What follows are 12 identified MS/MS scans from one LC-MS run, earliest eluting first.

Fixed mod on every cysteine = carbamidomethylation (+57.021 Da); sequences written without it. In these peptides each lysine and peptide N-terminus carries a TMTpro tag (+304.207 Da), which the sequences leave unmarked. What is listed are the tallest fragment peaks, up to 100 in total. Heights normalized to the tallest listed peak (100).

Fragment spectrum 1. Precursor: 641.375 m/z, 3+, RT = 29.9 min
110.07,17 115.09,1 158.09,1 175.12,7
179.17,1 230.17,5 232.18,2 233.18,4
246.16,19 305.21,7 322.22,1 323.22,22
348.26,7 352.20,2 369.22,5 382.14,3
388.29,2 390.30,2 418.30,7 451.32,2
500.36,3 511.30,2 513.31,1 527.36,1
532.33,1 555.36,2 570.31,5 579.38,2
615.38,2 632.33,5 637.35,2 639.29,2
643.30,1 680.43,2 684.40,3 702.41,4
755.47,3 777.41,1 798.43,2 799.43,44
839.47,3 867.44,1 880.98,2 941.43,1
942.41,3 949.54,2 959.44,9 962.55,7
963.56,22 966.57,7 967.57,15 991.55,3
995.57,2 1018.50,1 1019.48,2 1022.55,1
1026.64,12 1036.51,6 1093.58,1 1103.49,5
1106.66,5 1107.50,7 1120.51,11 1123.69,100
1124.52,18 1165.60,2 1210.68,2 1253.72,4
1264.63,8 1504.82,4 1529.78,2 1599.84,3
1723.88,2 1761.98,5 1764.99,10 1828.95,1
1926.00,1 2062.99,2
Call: LHEDPPQKPPR (prob. 99%)
Explained peaks:
mz,ion
110.07,Imm-H
158.09,y_1-NH3
175.12,y_1
305.21,whole tag
352.20,y_3-NH3
369.22,y_3
382.14,int(HED)
390.30,a_1
418.30,b_1
527.36,a_2
555.36,b_2
684.40,b_3
755.47,int(PPQK)
799.43,b_4
1026.64,y_6
1106.66,y_7-NH3
1123.69,y_7
1504.82,y_10

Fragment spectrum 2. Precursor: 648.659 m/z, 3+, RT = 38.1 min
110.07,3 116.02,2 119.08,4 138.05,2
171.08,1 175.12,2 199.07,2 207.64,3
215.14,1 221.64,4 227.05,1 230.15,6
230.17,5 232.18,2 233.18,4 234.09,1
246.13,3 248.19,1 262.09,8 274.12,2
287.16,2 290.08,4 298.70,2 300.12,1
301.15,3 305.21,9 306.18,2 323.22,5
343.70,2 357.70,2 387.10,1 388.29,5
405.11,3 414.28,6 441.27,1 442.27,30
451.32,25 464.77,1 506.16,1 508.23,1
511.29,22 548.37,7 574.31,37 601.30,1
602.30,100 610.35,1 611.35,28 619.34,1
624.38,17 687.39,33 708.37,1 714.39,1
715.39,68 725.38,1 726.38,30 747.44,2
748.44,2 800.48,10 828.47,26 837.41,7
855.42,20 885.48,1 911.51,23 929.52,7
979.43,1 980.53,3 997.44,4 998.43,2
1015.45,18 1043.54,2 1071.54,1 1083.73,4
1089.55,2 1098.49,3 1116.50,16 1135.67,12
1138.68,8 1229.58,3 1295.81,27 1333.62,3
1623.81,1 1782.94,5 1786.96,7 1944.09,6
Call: HCLLTCEDCK (prob. 99%)
Explained peaks:
mz,ion
110.07,Imm-H
215.14,int(LT)
221.64,b_1²⁺
234.09,int(TC-CO)
246.13,int(CL-CO)
262.09,int(TC)
274.12,int(CL)
290.08,int(CE)
305.21,whole tag
306.18,y_2²⁺
387.10,int(CED-H2O)
405.11,int(CED)
414.28,a_1
442.27,b_1
451.32,y_1
506.16,int(TCED)
508.23,y_5²⁺
574.31,a_2
602.30,b_2
611.35,y_2
687.39,a_3
708.37,y_3-H2O
715.39,b_3
726.38,y_3
800.48,a_4
828.47,b_4
837.41,y_4-H2O
855.42,y_4
911.51,b_5-H2O
929.52,b_5
997.44,y_5-H2O
998.43,y_5-NH3
1015.45,y_5
1071.54,b_6-H2O
1089.55,b_6
1098.49,y_6-H2O
1116.50,y_6
1229.58,y_7
1333.62,b_8

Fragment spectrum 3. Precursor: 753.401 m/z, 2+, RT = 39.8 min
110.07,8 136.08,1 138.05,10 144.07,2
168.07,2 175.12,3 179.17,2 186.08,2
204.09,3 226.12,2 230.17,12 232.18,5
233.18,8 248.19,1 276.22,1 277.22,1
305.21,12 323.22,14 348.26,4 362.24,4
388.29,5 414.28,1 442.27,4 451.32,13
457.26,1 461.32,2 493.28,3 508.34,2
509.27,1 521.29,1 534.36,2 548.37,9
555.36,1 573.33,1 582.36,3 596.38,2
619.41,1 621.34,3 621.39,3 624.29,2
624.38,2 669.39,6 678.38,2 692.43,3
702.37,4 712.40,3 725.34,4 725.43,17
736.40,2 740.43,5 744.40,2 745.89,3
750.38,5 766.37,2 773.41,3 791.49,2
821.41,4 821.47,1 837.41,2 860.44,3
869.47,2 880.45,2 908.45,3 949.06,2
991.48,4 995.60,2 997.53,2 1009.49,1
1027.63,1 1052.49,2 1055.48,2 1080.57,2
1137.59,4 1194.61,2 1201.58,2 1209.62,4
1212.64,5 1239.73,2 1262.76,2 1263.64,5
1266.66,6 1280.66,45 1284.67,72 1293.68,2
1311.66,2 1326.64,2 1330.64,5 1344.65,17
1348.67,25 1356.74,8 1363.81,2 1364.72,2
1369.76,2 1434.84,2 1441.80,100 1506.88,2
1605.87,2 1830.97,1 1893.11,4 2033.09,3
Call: GM[+15.9949]QEASMK (prob. 90%)
Explained peaks:
mz,ion
305.21,whole tag
362.24,b_1
451.32,y_1
509.27,b_2
573.33,b_3-CH4SO
582.36,y_2
669.39,y_3
702.37,b_4-CH4SO
740.43,y_4
744.40,precursor-H2O²⁺
766.37,b_4
773.41,b_5-CH4SO
837.41,b_5
860.44,b_6-CH4SO
869.47,y_5
991.48,b_7-CH4SO
997.53,y_6
1055.48,b_7
1080.57,y_7-CH4SO

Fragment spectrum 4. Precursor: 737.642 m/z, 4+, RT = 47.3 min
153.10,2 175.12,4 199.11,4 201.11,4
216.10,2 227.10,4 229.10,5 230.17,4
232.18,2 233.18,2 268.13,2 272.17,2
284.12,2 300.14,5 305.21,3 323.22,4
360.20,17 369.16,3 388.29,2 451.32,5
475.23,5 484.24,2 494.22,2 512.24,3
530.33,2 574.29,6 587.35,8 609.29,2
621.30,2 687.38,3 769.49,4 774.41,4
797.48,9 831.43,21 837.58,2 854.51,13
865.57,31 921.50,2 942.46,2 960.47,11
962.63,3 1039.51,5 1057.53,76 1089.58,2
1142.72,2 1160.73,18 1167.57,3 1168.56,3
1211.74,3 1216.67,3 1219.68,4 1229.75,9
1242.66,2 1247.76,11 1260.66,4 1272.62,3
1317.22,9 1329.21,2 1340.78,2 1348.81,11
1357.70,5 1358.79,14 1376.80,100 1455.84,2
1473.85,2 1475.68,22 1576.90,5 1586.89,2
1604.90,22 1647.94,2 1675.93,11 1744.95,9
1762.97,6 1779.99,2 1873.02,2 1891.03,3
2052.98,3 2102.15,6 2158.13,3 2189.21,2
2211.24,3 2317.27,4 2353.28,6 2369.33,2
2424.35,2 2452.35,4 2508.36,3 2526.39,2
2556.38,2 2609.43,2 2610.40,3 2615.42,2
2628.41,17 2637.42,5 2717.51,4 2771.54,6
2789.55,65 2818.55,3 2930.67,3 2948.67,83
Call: KQPPTSEPMASQPEGSLVDGQR (prob. 99%)
Explained peaks:
mz,ion
175.12,y_1
199.11,int(PT)
201.11,int(PM-CO)
216.10,int(SQ)
227.10,int(EP)
229.10,int(PM)
284.12,int(PEG)
300.14,int(PMA)
305.21,whole tag
360.20,y_3
475.23,y_4
484.24,int(PEGSL)
512.24,int(PPTSE)
574.29,y_5
609.29,int(PPTSEP)
687.38,y_6
774.41,y_7
831.43,y_8
837.58,a_2
865.57,b_2
942.46,y_9-H2O
960.47,y_9
962.63,b_3
1039.51,y_10-H2O
1057.53,y_10
1142.72,b_5-H2O
1160.73,b_5
1167.57,y_11-H2O
1168.56,y_11-NH3
1229.75,b_6-H2O
1247.76,b_6
1272.62,y_12
1348.81,a_7
1358.79,b_7-H2O
1376.80,b_7
1455.84,b_8-H2O
1473.85,b_8
1576.90,a_9
1586.89,b_9-H2O
1604.90,b_9
1647.94,a_10
1675.93,b_10
1744.95,b_11-H2O
1762.97,b_11
1873.02,b_12-H2O
1891.03,b_12

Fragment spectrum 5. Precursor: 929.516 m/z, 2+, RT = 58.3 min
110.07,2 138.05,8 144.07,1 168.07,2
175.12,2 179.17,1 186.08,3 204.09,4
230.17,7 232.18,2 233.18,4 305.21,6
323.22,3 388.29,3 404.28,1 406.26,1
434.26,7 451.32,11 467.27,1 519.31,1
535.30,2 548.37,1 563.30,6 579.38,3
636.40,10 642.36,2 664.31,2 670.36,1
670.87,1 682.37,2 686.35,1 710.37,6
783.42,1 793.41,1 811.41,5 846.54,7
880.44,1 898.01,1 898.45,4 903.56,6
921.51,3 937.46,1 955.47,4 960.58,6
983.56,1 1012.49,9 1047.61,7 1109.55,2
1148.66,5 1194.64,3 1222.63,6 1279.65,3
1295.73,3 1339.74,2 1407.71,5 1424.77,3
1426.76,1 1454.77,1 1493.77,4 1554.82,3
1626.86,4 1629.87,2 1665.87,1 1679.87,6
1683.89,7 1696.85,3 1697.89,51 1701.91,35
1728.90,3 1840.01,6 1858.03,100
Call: EEFTSGGPLGQK (prob. 99%)
Explained peaks:
mz,ion
305.21,whole tag
406.26,a_1
434.26,b_1
451.32,y_1
535.30,a_2
563.30,b_2
579.38,y_2
636.40,y_3
682.37,a_3
710.37,b_3
783.42,a_4
793.41,b_4-H2O
811.41,b_4
846.54,y_5
880.44,b_5-H2O
898.45,b_5
903.56,y_6
937.46,b_6-H2O
955.47,b_6
960.58,y_7
1012.49,b_7
1047.61,y_8
1109.55,b_8
1148.66,y_9
1194.64,a_9
1222.63,b_9
1279.65,b_10
1295.73,y_10
1407.71,b_11
1424.77,y_11
1858.03,precursor

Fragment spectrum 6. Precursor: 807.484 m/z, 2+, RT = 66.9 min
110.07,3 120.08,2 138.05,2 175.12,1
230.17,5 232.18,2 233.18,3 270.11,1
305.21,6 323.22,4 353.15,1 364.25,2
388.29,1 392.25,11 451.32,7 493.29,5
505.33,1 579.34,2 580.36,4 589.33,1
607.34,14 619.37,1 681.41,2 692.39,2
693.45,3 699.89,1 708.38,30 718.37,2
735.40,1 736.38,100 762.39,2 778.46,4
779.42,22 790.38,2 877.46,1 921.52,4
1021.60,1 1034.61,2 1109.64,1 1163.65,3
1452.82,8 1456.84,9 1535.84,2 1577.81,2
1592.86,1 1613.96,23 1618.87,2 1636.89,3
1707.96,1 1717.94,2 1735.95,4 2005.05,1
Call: SLSSEILEK (prob. 90%)
Explained peaks:
mz,ion
305.21,whole tag
364.25,a_1
392.25,b_1
451.32,y_1
505.33,b_2
580.36,y_2
693.45,y_3
921.52,b_6
1034.61,b_7
1109.64,y_7
1163.65,b_8
1613.96,precursor

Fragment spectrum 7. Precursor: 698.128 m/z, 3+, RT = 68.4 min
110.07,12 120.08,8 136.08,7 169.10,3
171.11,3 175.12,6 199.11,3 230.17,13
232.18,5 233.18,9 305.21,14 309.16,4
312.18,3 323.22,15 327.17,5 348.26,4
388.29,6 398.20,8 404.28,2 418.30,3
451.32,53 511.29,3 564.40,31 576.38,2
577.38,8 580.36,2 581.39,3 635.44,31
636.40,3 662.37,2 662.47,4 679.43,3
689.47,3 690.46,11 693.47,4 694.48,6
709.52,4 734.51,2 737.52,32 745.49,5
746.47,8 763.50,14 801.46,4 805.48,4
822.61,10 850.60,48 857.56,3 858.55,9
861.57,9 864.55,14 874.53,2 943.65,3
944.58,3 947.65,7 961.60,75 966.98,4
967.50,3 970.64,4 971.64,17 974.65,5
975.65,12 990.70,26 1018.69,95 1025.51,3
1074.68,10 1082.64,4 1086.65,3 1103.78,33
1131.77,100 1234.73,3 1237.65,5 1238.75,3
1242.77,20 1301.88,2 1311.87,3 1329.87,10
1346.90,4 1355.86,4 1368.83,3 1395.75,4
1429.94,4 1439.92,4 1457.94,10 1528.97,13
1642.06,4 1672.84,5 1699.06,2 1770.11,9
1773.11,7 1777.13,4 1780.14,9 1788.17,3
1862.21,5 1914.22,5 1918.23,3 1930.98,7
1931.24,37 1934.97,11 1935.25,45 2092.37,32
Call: KLPALPTQALK (prob. 99%)
Explained peaks:
mz,ion
169.10,int(PA)
171.11,int(PT-CO)
199.11,int(PT)
305.21,whole tag
309.16,int(PTQ-H2O)
327.17,int(PTQ)
398.20,int(PTQA)
451.32,y_1
511.29,int(PTQAL)
564.40,y_2
635.44,y_3
709.52,a_1
737.52,b_1
745.49,y_4-H2O
746.47,y_4-NH3
763.50,y_4
822.61,a_2
850.60,b_2
864.55,y_5
944.58,y_6-NH3
947.65,b_3
961.60,y_6
990.70,a_4
1018.69,b_4
1074.68,y_7
1103.78,a_5
1131.77,b_5
1242.77,y_9
1301.88,a_7
1311.87,b_7-H2O
1329.87,b_7
1355.86,y_10
1429.94,a_8
1439.92,b_8-H2O
1457.94,b_8
1528.97,b_9
1642.06,b_10
2092.37,precursor

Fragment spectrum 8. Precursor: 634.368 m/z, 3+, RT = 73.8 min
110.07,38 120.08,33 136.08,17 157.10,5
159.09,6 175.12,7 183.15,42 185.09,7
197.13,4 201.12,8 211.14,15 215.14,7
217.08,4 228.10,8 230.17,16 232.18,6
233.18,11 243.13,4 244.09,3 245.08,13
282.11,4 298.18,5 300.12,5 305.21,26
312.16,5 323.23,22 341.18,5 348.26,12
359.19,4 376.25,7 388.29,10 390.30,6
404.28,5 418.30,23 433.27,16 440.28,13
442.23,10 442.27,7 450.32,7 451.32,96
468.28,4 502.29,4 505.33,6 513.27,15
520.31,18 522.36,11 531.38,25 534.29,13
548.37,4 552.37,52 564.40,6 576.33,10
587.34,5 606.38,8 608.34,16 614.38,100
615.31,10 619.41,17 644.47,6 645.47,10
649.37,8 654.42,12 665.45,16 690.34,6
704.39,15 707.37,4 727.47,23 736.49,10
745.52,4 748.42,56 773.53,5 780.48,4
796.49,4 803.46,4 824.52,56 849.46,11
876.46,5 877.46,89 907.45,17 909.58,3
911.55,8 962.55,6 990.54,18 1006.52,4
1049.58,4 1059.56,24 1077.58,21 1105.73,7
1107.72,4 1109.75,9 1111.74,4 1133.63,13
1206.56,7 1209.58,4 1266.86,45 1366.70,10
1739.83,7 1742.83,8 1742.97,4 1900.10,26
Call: QSLDELSPIYK (prob. 99%)
Explained peaks:
mz,ion
136.08,Imm-Y
298.18,int(LSP)
305.21,whole tag
433.27,b_1
451.32,y_1
502.29,b_2-H2O
520.31,b_2
614.38,y_2
727.47,y_3
748.42,b_4
824.52,y_4
849.46,a_5
877.46,b_5
911.55,y_5
962.55,a_6
990.54,b_6
1049.58,a_7
1059.56,b_7-H2O
1077.58,b_7

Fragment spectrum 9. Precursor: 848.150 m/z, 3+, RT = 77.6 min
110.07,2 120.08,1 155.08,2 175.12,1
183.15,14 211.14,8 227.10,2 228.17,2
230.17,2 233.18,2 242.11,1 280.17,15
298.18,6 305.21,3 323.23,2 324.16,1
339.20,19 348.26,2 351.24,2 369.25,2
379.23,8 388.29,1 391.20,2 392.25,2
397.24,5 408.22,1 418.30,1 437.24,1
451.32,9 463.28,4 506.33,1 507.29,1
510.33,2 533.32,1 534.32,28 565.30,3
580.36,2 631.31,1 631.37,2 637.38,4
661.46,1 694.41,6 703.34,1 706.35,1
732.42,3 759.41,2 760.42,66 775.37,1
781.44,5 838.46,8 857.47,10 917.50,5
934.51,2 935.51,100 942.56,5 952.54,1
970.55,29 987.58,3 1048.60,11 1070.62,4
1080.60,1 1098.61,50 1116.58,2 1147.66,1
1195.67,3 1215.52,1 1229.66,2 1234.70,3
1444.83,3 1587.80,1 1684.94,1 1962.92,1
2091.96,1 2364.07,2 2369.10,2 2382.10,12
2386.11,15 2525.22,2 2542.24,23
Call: SAAPEPIQPISVIPGSGGEK (prob. 99%)
Explained peaks:
mz,ion
155.08,int(PG)
183.15,int(PI-CO)
211.14,int(PI)
227.10,int(PE)
242.11,int(PGS)
280.17,int(PIS-H2O)
298.18,int(PIS)
305.21,whole tag
324.16,int(PEP)
339.20,int(PIQ)
392.25,b_1
397.24,int(PISV)
437.24,int(PEPI)
451.32,y_1
463.28,b_2
506.33,a_3
510.33,int(PISVI)
534.32,b_3
565.30,int(PEPIQ)
580.36,y_2
631.37,b_4
637.38,y_3
694.41,y_4
732.42,a_5
760.42,b_5
781.44,y_5
838.46,y_6
857.47,b_6
917.50,y_7-H2O
935.51,y_7
942.56,a_7
952.54,b_7-H2O
970.55,b_7
1048.60,y_8
1070.62,a_8
1080.60,b_8-H2O
1098.61,b_8
1147.66,y_9
1195.67,b_9
1234.70,y_10
1444.83,y_12

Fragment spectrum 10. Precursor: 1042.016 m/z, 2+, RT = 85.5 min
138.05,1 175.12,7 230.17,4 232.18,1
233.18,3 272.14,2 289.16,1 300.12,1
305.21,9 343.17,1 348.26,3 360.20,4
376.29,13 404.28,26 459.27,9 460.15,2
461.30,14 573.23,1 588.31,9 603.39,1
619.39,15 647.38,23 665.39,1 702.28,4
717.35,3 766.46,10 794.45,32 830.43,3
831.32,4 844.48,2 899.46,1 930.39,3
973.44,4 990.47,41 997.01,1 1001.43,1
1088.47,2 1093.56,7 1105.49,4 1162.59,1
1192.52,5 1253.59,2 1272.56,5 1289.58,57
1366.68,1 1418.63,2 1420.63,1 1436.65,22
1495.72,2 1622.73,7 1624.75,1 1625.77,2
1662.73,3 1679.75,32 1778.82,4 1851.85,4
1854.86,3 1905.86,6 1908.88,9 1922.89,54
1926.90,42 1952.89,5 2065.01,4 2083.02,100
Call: VGWFPSDCLEEVANR (prob. 99%)
Explained peaks:
mz,ion
175.12,y_1
272.14,y_2-NH3
289.16,y_2
300.12,int(PSD)
305.21,whole tag
343.17,y_3-NH3
360.20,y_3
376.29,a_1
404.28,b_1
459.27,y_4
460.15,int(PSDC)
461.30,b_2
573.23,int(PSDCL)
588.31,y_5
619.39,a_3
647.38,b_3
702.28,int(PSDCLE)
717.35,y_6
766.46,a_4
794.45,b_4
830.43,y_7
973.44,y_8-NH3
990.47,y_8
1088.47,y_9-NH3
1093.56,b_7
1105.49,y_9
1192.52,y_10
1253.59,b_8
1272.56,y_11-NH3
1289.58,y_11
1366.68,b_9
1418.63,y_12-H2O
1436.65,y_12
1495.72,b_10
1622.73,y_13
1624.75,b_11
1625.77,b_11 13C
1662.73,y_14-NH3
1679.75,y_14
2083.02,precursor

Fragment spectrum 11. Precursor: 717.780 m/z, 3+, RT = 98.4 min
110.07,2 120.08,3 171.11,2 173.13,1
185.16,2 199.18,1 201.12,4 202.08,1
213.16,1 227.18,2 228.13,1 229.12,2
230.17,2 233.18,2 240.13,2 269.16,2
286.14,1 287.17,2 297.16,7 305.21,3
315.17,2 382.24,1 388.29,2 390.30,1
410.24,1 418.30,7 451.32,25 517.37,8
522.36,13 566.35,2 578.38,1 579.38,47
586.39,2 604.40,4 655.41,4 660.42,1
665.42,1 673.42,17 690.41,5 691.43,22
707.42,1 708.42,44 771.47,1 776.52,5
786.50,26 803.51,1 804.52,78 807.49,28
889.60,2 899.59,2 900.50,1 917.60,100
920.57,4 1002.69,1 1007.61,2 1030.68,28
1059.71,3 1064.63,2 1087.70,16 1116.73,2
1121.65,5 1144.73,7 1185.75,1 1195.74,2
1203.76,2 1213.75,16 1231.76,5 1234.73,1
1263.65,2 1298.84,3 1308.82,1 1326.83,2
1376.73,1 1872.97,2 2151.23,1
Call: IVSSLLLGGSLVEGAK (prob. 99%)
Explained peaks:
mz,ion
171.11,int(LG)
173.13,int(SL-CO)
185.16,int(LV-CO)
199.18,int(LL-CO)
201.12,int(SL)
202.08,int(GGS)
213.16,int(LV)
227.18,int(LL)
228.13,int(LGG)
229.12,int(VE)
286.14,int(VEG)
305.21,whole tag
315.17,int(LGGS)
390.30,a_1
418.30,b_1
451.32,y_1
517.37,b_2
522.36,y_2
579.38,y_3
586.39,b_3-H2O
604.40,b_3
673.42,b_4-H2O
690.41,y_4-H2O
691.43,b_4
708.42,y_4
776.52,a_5
786.50,b_5-H2O
804.52,b_5
807.49,y_5
889.60,a_6
899.59,b_6-H2O
917.60,b_6
920.57,y_6
1002.69,a_7
1007.61,y_7
1030.68,b_7
1059.71,a_8
1064.63,y_8
1087.70,b_8
1116.73,a_9
1121.65,y_9
1144.73,b_9
1203.76,a_10
1213.75,b_10-H2O
1231.76,b_10
1234.73,y_10
1326.83,b_11-H2O

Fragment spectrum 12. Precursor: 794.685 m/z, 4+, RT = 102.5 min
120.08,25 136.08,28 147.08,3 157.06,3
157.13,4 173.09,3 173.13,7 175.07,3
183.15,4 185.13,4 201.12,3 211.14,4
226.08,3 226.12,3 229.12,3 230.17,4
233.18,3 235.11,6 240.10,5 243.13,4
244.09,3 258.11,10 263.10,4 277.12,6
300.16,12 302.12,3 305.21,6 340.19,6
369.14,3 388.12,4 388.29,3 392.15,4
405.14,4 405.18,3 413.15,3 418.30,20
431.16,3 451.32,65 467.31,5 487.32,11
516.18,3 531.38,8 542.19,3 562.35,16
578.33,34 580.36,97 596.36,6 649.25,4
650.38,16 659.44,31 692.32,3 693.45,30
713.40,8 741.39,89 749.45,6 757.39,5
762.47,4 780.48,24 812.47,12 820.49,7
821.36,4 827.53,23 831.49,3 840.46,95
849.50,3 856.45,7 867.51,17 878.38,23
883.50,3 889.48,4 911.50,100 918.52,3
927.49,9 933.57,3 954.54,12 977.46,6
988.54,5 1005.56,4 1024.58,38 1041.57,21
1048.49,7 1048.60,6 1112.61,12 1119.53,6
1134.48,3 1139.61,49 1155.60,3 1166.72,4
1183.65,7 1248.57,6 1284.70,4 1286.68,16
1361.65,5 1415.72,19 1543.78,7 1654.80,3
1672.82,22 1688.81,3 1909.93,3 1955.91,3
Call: LLQPAPLEPLGGPGAVLEAAVGEETEGTR (prob. 90%)
Explained peaks:
mz,ion
305.21,whole tag
418.30,b_1
531.38,b_2
659.44,b_3
692.32,y_6
821.36,y_7
827.53,b_5
878.38,y_8
977.46,y_9
1048.49,y_10
1119.53,y_11
1166.72,b_8
1248.57,y_12
1361.65,y_13

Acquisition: The material is from Rattus norvegicus. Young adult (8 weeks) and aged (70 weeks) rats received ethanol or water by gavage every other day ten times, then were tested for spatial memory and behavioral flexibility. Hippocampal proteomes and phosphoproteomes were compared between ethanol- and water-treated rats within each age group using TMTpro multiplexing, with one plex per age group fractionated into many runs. The sample: material: hippocampus; time: aged (70 weeks old at start); tmt mix: ethanol gavage and water gavage rats; fraction: 2. Proteins were proteolysed with trypsin. Instrument = Q Exactive HF.